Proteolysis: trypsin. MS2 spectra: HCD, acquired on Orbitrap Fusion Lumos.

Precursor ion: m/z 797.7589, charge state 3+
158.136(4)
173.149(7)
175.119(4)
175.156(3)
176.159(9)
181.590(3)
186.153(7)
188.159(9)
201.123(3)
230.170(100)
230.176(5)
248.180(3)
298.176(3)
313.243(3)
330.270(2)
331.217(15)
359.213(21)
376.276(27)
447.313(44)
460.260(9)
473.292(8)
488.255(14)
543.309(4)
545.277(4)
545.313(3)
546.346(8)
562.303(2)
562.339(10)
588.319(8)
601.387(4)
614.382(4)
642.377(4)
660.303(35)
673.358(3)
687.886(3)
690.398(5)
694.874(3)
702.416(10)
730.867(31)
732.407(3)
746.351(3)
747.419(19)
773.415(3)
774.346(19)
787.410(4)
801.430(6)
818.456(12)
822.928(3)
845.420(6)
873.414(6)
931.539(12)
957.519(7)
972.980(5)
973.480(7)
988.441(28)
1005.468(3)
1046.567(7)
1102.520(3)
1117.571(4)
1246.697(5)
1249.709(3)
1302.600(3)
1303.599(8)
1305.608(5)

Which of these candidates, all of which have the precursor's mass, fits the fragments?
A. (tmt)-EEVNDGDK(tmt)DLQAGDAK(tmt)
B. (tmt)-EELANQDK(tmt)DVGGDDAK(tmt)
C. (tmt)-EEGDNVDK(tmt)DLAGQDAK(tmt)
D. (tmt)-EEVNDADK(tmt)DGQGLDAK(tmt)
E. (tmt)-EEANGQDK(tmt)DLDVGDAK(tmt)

(C)
Matching the b and y ions to the spectrum gives 16 for A, 6 for B, 21 for C, 6 for D and 6 for E.

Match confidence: confident
Annotation:
230.17,tag ion
331.22,a_1
359.21,b_1
376.28,y_1
447.31,y_2
460.26,a_2
473.29,int DK(tmt)
488.26,b_2
545.28,b_3
545.31,y_3-17
562.34,y_3
588.32,int DK(tmt)D
660.30,b_4
673.36,b_8^2
690.40,y_4
702.42,y_9^2
730.87,b_9^2
746.35,a_5
747.42,y_5
774.35,b_5
787.41,b_10^2
801.43,y_6-17
818.46,y_6
822.93,b_11^2
845.42,a_6
873.41,b_6
931.54,y_7
972.98,b_14^2
973.48,b_14^2 13C
988.44,b_7
1046.57,y_8